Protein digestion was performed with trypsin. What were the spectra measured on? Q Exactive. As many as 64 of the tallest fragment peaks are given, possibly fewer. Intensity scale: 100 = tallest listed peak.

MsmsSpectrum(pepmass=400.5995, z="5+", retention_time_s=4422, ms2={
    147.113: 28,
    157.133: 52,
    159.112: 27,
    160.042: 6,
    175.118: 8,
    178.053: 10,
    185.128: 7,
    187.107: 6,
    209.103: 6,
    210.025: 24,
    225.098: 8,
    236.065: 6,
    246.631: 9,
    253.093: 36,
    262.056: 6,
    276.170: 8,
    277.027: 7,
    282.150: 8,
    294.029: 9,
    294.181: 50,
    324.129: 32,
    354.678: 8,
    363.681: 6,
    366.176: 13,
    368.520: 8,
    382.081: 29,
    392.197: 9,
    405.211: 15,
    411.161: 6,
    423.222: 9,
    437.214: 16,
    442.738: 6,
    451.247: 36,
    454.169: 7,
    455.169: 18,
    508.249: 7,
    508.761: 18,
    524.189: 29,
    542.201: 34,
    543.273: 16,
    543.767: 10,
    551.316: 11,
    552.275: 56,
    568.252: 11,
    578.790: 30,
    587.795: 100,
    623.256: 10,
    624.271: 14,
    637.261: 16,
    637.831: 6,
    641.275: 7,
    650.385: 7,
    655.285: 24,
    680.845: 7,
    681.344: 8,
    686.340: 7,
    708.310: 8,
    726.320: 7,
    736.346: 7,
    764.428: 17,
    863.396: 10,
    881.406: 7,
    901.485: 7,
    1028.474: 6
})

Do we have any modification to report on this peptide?
No modifications to list.

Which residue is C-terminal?
It is lysine (K).

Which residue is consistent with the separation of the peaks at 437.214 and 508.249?
For a gap of 71.035, the match is alanine (A), with residue mass 71.037.

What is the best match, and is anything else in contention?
{"ALDHAMSVASDHNVKEFK": 0.99}

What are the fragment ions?
y1	147.11
y2	294.18
y3	423.22
y4	551.32
y5	650.39
y6	764.43
y7	901.49
y7^2+	451.25
y8^2+	508.76
y9^2+	552.28
y9^3+	368.52
y10^2+	587.80
y10^3+	392.20
y12^2+	680.85
b2	185.13
b4	437.21
b5	508.25
b7	726.32
y2-18	276.17
y3-18	405.21
y7-17^2+	442.74
y9-18^2+	543.27
y9-17^2+	543.77
y10-18^2+	578.79
b7-18	708.31
a2	157.13
int(SV-28)	159.11
int(SV)	187.11
int(HA)	209.10
int(DH-28)	225.10
int(DH)	253.09
int(DHA)	324.13
int(LDH)	366.18
int(ASDH)	411.16
int(SDHN)	454.17
int(DHAM)	455.17
y12^2+ iso1	681.34

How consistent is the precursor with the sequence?
Computed m/z 400.5999, giving -0.9 ppm error.

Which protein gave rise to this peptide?
PAX3- and PAX7-binding protein 1 (PAXBP1, Q9Y5B6, Homo sapiens), residues 894 to 911.

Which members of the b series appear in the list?
b2, b4, b5 and b7.